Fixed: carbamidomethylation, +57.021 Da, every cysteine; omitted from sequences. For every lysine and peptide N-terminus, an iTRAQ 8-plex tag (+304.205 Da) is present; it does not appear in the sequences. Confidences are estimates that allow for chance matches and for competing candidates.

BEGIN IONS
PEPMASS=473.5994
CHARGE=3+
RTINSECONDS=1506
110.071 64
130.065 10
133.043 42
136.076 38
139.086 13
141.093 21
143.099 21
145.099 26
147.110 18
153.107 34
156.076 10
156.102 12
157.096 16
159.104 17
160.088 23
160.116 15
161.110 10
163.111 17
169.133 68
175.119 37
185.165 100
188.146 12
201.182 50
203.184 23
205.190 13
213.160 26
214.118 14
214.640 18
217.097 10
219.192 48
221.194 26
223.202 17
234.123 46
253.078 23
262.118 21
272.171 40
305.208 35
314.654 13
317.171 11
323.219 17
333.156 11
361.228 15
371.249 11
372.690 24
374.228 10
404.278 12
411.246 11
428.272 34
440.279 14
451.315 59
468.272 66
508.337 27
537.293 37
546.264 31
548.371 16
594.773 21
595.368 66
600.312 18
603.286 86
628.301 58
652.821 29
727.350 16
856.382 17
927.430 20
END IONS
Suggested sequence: YCPVSGK (98%)
PTMs: only the fixed ones; Calculated mass: 1417.7849 Da; Precursor error: -6.0 ppm; Explained intensity: 24%; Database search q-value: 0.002; Termini: one end was not made by the enzyme
Marked peaks:
* 133.043 = imm. C(cam)
* 136.076 = imm. Y
* 305.208 = cleaved tag
* 440.279 = a1
* 451.315 = y1
* 468.272 = b1
* 508.337 = y2
* 595.368 = y3
* 600.312 = a2
* 628.301 = b2

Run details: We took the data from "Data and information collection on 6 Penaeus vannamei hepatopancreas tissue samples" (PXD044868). Sampled organism(s): Penaeus vannamei. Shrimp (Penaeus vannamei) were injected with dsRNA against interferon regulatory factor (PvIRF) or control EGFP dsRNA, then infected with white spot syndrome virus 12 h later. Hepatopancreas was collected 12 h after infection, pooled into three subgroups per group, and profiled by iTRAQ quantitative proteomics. The sample: material: hepatopancreas; treatment: white spot syndrome virus infection; time: 12 h post infection. The peptides result from digestion with trypsin. The experiment used Q Exactive HF as its mass spectrometer.